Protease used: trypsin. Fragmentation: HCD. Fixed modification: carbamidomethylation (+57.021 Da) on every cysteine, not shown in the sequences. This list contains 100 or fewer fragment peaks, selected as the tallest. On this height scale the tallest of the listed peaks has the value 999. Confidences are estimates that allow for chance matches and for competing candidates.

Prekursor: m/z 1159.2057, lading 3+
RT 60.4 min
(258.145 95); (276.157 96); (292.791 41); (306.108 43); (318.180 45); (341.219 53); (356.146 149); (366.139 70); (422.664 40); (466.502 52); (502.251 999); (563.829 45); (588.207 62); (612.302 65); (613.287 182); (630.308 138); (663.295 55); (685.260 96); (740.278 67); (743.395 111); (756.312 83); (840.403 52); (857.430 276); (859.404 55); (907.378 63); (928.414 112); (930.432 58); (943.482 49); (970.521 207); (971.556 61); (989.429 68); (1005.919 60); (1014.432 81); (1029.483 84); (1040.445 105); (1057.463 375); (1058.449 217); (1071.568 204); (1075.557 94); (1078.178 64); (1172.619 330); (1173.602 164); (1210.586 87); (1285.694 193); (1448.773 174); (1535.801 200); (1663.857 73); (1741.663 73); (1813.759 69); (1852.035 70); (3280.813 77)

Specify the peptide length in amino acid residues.
Residues: 30.

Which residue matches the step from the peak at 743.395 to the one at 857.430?
Spacing 114.035 -> asparagine (N), residue mass 114.043.

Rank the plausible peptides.
1. FGLTEDQHEPPCTNDAQSYLTTINLQPEEK	very strong, 99%

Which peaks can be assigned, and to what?
y2-H2O = 258.15; y2 = 276.16; b3 = 318.18; internal INL = 341.22; internal PEE = 356.15; y4 = 502.25; internal PCTND = 588.21; y5-H2O = 612.30; y5-NH3 = 613.29; y5 = 630.31; b6 = 663.30; internal PPCTND = 685.26; y6 = 743.40; y7-NH3 = 840.40; y7 = 857.43; b8 = 928.41; y8 = 970.52; b18-NH3^2 = 1005.92; b18^2 = 1014.43; b9-NH3 = 1040.45; b9 = 1057.46; y9 = 1071.57; y10 = 1172.62; y11 = 1285.69; y12 = 1448.77; y13 = 1535.80; y14 = 1663.86

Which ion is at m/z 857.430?
You are looking at y7 at m/z 857.430, which corresponds to the last 7 residues (NLQPEEK), charge 1+.

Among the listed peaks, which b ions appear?
b3, b6, b8, b9 and b18.

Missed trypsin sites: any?
Missed sites: 0.

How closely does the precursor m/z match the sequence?
Referenced to the computed m/z of 1159.2035, the error is +1.9 ppm.